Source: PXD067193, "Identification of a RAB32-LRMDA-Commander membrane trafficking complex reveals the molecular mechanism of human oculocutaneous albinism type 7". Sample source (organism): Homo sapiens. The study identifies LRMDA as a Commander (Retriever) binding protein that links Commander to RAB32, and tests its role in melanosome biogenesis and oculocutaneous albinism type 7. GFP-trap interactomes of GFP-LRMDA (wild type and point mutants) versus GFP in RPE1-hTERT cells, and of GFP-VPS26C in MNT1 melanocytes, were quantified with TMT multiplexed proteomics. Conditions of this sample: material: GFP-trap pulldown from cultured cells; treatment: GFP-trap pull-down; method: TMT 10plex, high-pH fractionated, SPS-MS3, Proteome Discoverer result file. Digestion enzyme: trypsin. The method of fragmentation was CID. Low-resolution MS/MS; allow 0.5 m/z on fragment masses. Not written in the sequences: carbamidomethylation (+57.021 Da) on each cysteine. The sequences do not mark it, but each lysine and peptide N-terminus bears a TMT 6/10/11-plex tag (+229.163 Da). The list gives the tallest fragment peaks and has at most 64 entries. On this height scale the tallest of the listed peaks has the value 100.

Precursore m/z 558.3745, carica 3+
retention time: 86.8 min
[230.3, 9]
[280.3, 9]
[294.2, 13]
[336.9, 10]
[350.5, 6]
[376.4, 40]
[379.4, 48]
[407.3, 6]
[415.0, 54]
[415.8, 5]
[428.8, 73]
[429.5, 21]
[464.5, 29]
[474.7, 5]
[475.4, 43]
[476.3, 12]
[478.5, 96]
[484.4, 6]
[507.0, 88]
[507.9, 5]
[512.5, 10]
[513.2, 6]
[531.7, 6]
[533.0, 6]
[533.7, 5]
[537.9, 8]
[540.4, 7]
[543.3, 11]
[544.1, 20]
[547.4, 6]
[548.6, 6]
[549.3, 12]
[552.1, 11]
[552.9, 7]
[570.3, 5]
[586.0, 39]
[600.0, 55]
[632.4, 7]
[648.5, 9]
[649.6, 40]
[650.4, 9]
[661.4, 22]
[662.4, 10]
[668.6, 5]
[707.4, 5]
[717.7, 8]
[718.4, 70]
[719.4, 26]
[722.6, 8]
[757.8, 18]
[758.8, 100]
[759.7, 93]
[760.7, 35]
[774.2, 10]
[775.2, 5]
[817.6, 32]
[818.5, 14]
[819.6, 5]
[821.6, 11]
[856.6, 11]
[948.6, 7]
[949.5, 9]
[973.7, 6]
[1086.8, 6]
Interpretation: KIGVVGWVK, firm
PTMs: only the fixed ones | Chemical formula: C72[13C]12H140N15[15N]3O16 | Monoisotopic mass: 1672.1008 Da | Intensity explained: 53% | Species: Homo sapiens | Precursor neutral mass: 1672.102 Da
Fragment annotation:
[230.3, 9] ?
[280.3, 9] ?
[294.2, 13] b1^2
[336.9, 10] ?
[350.5, 6] ?
[376.4, 40] y1
[379.4, 48] b3^2
[407.3, 6] ?
[415.0, 54] ?
[415.8, 5] ?
[428.8, 73] b4^2
[429.5, 21] ?
[464.5, 29] ?
[474.7, 5] ?
[475.4, 43] y2
[476.3, 12] y2 iso1
[478.5, 96] b5^2
[484.4, 6] ?
[507.0, 88] b6^2
[507.9, 5] ?
[512.5, 10] ?
[513.2, 6] ?
[531.7, 6] ?
[533.0, 6] ?
[533.7, 5] ?
[537.9, 8] ?
[540.4, 7] ?
[543.3, 11] ?
[544.1, 20] y8^2
[547.4, 6] ?
[548.6, 6] ?
[549.3, 12] ?
[552.1, 11] ?
[552.9, 7] ?
[570.3, 5] ?
[586.0, 39] ?
[600.0, 55] b7^2
[632.4, 7] ?
[648.5, 9] ?
[649.6, 40] b8^2
[650.4, 9] ?
[661.4, 22] y3
[662.4, 10] y3 iso1
[668.6, 5] ?
[707.4, 5] ?
[717.7, 8] ?
[718.4, 70] y4
[719.4, 26] y4 iso1
[722.6, 8] ?
[757.8, 18] ?
[758.8, 100] ?
[759.7, 93] ?
[760.7, 35] ?
[774.2, 10] ?
[775.2, 5] ?
[817.6, 32] y5
[818.5, 14] y5 iso1
[819.6, 5] ?
[821.6, 11] ?
[856.6, 11] b4
[948.6, 7] ?
[949.5, 9] ?
[973.7, 6] y7
[1086.8, 6] y8